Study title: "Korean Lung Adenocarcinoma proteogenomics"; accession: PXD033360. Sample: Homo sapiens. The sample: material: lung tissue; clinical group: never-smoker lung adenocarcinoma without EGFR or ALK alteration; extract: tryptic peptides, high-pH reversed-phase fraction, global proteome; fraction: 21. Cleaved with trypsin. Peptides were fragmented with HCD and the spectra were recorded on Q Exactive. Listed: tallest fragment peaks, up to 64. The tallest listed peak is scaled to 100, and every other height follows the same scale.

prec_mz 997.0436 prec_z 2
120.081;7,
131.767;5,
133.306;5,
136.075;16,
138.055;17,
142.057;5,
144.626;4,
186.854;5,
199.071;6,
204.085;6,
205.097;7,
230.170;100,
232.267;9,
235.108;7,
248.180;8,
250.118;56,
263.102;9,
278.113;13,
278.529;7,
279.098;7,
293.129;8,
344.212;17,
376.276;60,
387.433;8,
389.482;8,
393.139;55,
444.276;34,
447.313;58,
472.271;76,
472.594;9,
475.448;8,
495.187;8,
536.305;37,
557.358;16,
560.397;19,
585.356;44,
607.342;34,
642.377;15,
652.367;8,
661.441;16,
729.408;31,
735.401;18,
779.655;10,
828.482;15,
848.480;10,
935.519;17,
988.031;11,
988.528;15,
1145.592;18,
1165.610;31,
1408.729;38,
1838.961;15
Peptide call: (tmt)-NQIGSVTESLQAC(cam)K(tmt)
Match confidence: 0.70
Other possibilities: (tmt)-NQIGSVTESIQAC(cam)K(tmt) 0.30
Measured neutral mass: 1992.073 Da
Fragment matches (top candidate):
  376.276 y1
  536.305 y2
  607.342 y3
  735.401 y4
  848.480 y5
  935.519 y6
  1165.610 y8
  1408.729 y11
  344.212 b1
  472.271 b2
  585.356 b3
  642.377 b4
  729.408 b5
  828.482 b6
  1145.592 b9
  444.276 a2
  557.358 a3
  988.031 prec-H2O++
  988.528 prec-NH3++
  230.170 cleaved tag